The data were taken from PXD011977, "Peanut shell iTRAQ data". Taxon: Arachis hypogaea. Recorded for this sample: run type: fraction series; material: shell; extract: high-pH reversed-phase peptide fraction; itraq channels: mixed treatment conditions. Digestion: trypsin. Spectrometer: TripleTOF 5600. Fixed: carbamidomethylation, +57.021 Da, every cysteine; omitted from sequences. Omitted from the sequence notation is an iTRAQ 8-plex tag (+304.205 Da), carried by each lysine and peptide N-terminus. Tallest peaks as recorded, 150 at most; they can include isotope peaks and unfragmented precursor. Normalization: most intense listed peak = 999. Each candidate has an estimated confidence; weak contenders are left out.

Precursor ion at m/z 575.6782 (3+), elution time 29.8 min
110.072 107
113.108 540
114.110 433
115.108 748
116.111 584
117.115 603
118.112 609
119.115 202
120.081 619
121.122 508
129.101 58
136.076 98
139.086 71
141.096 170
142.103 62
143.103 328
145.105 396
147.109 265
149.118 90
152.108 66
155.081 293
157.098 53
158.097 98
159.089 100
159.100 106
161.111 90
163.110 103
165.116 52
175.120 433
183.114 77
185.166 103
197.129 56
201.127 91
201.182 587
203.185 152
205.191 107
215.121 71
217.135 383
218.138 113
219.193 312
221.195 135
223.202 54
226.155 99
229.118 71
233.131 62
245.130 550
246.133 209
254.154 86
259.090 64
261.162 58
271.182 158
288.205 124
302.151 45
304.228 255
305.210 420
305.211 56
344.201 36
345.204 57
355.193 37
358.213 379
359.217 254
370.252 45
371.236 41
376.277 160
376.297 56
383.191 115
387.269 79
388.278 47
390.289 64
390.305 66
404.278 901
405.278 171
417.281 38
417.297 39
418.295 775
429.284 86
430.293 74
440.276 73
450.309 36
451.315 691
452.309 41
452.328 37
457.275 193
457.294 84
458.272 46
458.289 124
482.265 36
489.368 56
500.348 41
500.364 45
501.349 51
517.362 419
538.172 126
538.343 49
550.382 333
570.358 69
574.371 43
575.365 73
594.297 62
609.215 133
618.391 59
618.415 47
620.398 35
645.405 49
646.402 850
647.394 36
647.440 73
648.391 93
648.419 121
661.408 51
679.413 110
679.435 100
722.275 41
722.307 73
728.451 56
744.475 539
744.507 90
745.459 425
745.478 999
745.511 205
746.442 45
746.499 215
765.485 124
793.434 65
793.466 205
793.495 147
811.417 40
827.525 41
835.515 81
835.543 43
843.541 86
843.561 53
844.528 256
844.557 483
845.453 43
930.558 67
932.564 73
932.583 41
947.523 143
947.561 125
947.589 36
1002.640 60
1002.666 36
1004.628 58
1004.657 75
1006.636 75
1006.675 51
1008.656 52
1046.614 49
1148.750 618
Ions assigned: 451.315 [y1+]; 550.382 [y2+]; 835.515 [y5+]; 932.564 [y6+]; 418.295 [b1+]; 517.362 [b2+]; 646.402 [b3+]; 793.466 [b4+]; 1046.614 [b7+]; 661.408 [y3-H2O+]; 458.272 [y6-NH3++]; 390.305 [a1+]; 489.368 [a2+]; 618.415 [a3+]; 305.210 [intact tag]; 113.108 [tag reporter]; 114.110 [tag reporter]; 115.108 [tag reporter]; 116.111 [tag reporter]; 117.115 [tag reporter]; 118.112 [tag reporter]; 119.115 [tag reporter]; 121.122 [tag reporter]
Leading candidate: LVEFPGVEVK
Confidence: high
Mods: only the fixed ones; Elemental formula: C67[13C]14H133N17[15N]2O21; Calculated monoisotopic mass: 1724.0334 Da; Cleavages seen: 8 of 9; From protein: Enoyl-[acyl-carrier-protein] reductase, mitochondrial (Ahy_A08g039246, A0A445BVQ2); Residues: 67-76; Protein's organism: Arachis hypogaea; Measured neutral mass: 1724.013 Da; Order taken from the database: G6-V7